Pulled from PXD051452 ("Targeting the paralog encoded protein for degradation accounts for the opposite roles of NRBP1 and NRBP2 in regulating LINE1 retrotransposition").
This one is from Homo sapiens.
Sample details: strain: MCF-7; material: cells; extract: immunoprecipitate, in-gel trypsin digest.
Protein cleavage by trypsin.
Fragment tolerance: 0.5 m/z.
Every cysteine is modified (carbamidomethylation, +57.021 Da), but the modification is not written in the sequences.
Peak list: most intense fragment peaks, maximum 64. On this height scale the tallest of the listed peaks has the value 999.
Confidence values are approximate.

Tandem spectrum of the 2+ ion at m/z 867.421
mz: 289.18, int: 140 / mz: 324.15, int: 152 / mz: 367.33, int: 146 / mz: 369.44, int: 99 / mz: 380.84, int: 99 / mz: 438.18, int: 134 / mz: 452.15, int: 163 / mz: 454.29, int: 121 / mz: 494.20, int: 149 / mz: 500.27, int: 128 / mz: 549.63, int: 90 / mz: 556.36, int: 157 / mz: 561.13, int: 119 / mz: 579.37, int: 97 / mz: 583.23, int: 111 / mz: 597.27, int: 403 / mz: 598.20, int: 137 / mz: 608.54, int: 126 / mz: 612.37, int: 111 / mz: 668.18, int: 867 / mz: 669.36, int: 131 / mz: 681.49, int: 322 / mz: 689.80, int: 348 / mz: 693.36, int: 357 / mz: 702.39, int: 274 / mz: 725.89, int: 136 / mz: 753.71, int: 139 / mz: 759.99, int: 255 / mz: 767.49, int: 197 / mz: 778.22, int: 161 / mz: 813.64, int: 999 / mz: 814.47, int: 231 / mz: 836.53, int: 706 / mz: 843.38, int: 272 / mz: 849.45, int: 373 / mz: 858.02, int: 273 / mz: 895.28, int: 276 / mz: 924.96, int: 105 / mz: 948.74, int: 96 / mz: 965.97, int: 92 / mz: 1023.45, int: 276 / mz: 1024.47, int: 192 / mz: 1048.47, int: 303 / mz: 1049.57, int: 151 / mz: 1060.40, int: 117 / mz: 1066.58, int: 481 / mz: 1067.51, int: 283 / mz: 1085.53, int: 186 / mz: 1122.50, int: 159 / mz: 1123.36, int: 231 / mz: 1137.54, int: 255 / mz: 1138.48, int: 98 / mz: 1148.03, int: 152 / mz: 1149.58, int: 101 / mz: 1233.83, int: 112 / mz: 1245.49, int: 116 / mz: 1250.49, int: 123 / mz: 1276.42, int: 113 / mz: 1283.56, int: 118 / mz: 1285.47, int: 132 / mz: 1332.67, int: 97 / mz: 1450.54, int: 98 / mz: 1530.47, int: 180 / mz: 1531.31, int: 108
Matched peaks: 367.33 is y3; 597.27 is y5; 668.18 is y6; 767.49 is y7; 895.28 is y8; 1023.45 is y9; 1122.50 is y10; 1250.49 is y11; 689.80 is y12^2+; 612.37 is b5; 1066.58 is b9; 1137.54 is b10; 693.36 is b6-18; 1048.47 is b9-18; 598.20 is y5 isotope; 669.36 is y6 isotope; 1024.47 is y9 isotope; 1049.57 is b9-18 isotope; 1067.51 is b9 isotope; 1138.48 is b10 isotope
Proposed sequence: [Acetyl]-ELAQQVQQVADDYGK, 0.90
Cleavages seen: 9 of 14
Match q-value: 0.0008
Source protein: Probable ATP-dependent RNA helicase DDX17 (DDX17, Q92841)
Position in protein: 255-269
Protein's organism: Homo sapiens